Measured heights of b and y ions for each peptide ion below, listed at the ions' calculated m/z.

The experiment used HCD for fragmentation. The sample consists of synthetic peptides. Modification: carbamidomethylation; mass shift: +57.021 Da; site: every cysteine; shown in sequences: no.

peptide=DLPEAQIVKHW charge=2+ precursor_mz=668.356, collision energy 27
205.097=2 "y1";
229.118=4 "b2";
342.156=7 "y2";
441.253=1 "y7++";
455.214=1 "b4";
470.251=3 "y3";
526.251=1 "b5";
554.301=100 "y9++";
566.311=2 "b10++";
569.319=4 "y4";
610.843=6 "y10++";
654.309=1 "b6";
682.404=3 "y5";
767.393=2 "b7";
810.462=3 "y6";
866.462=1 "b8";
881.499=7 "y7";
1010.542=4 "y8";
1107.595=13 "y9"

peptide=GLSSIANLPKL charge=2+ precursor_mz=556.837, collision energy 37
132.102=1 "y1";
171.113=38 "b2";
258.145=8 "b3";
260.197=18 "y2";
345.177=2 "b4";
357.250=100 "y3";
470.334=13 "y4";
584.377=11 "y5";
655.414=34 "y6";
768.498=13 "y7";
855.530=11 "y8";
942.562=21 "y9"

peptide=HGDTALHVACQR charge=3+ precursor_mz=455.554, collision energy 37
175.119=27 "y1";
195.088=13 "b2";
298.145=2 "b6++";
303.178=6 "y2";
310.115=10 "b3";
366.675=20 "b7++";
385.690=17 "y6++";
411.162=9 "b4";
416.209=2 "b8++";
451.728=2 "b9++";
463.208=15 "y3";
482.199=43 "b5";
528.274=1 "y9++";
534.245=100 "y4";
595.283=73 "b6";
614.299=3 "y11++";
633.314=92 "y5";
732.342=3 "b7";
770.373=31 "y6";
883.457=5 "y7";
954.494=3 "y8"

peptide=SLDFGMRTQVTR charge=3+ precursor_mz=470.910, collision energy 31
175.119=12 "y1";
201.123=15 "b2";
276.167=3 "y2";
316.150=6 "b3";
446.245=3 "y7++";
474.756=23 "y8++";
548.290=65 "y9++";
604.341=4 "y5";
605.803=100 "y10++";
662.346=4 "y11++";
1036.488=1 "b9"

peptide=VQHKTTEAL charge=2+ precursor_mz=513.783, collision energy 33
132.102=47 "y1";
203.139=48 "y2";
228.134=37 "b2";
365.193=29 "b3";
400.219=34 "y7++";
412.717=16 "b7++";
448.235=32 "b8++";
464.248=8 "y8++";
493.288=9 "b4";
534.277=4 "y5";
594.336=8 "b5";
662.372=32 "y6";
695.383=4 "b6";
799.431=100 "y7";
824.426=18 "b7";
895.463=17 "b8";
927.489=5 "y8"